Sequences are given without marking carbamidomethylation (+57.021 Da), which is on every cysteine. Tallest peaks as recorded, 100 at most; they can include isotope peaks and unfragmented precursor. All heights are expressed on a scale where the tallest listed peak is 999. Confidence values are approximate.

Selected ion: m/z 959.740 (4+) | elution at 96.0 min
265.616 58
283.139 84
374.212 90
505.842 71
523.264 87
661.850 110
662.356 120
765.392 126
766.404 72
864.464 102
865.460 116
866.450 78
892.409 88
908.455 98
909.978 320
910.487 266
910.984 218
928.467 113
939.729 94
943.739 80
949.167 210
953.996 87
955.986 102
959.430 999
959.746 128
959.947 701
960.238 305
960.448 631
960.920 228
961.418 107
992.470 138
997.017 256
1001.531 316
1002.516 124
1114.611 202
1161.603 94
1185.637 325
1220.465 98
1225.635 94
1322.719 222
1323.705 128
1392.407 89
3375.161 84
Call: M(ox)LLHSEQHPGQLKDNVSSPGGATIHALHVLESGGFR
Estimated probability: 90%
Mods: oxidation on M1 | Theoretical neutral mass: 3834.9224 Da | Share of listed intensity explained: 41% | Bond coverage: 11 of 35 | From protein: Pyrroline-5-carboxylate reductase 1, mitochondrial (PYCR1, P32322)
Identified fragments: 283.139 = PGQ internal; 374.212 = b3; 523.264 = y5; 661.850 = y12++; 662.356 = y12++ isotope; 765.392 = y7; 864.464 = y8; 909.978 = y18++; 910.487 = y18++ isotope; 910.984 = y18++ 2nd isotope; 928.467 = b8-CH4SO; 943.739 = prec-CH4SO++++; 959.746 = prec++++; 992.470 = b8; 997.017 = y20++; 1001.531 = y9; 1114.611 = y10; 1185.637 = y11; 1322.719 = y12

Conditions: Species of origin: Homo sapiens. Experimental condition: material: cultured colon cancer cells; method: Q Exactive LC-MS/MS. The digestion used trypsin. MS2 fragmentation method: HCD.